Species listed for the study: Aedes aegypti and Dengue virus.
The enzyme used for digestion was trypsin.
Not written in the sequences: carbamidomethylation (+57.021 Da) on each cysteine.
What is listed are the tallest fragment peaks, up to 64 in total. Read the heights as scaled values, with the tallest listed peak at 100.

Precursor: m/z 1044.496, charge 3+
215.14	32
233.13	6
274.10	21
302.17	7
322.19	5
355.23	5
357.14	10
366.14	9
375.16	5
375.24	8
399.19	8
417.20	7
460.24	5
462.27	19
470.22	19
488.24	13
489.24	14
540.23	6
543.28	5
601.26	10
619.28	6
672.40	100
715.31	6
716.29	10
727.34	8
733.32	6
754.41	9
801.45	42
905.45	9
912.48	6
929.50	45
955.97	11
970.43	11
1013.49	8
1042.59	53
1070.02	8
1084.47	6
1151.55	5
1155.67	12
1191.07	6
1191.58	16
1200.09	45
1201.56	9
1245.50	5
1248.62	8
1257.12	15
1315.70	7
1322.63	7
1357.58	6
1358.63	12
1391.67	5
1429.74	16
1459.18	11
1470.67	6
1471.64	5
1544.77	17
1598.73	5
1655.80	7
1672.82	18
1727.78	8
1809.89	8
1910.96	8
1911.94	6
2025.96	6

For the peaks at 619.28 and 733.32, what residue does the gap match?
Observed 114.04, residue mass 114.04, matched to asparagine (N).

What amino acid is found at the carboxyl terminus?
Arginine, written R.

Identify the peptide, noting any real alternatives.
TLSDAMNPYLDTHQDNCILQEPISSLR 0.99

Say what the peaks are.
375.24  y3
462.27  y4
672.40  y6
801.45  y7
929.50  y8
1042.59  y9
1155.67  y10
1315.70  y11
1429.74  y12
1544.77  y13
1672.82  y14
1809.89  y15
905.45  y15(2+)
1910.96  y16
955.97  y16(2+)
2025.96  y17
1013.49  y17(2+)
1070.02  y18(2+)
1151.55  y19(2+)
1200.09  y20(2+)
1257.12  y21(2+)
1322.63  y22(2+)
1459.18  y25(2+)
215.14  b2
302.17  b3
417.20  b4
488.24  b5
619.28  b6
733.32  b7
912.48  y8-NH3
1655.80  y14-NH3
1191.07  y20-H2O(2+)
1191.58  y20-NH3(2+)
1248.62  y21-NH3(2+)
399.19  b4-H2O
470.22  b5-H2O
601.26  b6-H2O
715.31  b7-H2O
716.29  b7-NH3
1470.67  b26-NH3(2+)
460.24  a5
274.10  internal-SDA
355.23  internal-ILQ
489.24  internal-PYLD
727.34  internal-PYLDTH

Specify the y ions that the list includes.
y3, y4, y6, y7, y8, y9, y10, y11, y12, y13, y14, y15, y16, y17, y18, y19, y20, y21, y22 and y25.

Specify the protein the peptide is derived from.
GOST seven transmembrane domain-containing protein (5576026, A0A903V5L5, Aedes aegypti), residues 76 to 102; number of other genes with the same peptide: 1.

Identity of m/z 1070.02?
Peak m/z 1070.02 -> y18(2+): the last 18 residues (LDTHQDNCILQEPISSLR), charge 2+.

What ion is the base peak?
m/z 672.40 represents y6, namely the last 6 residues (PISSLR), charge 1+.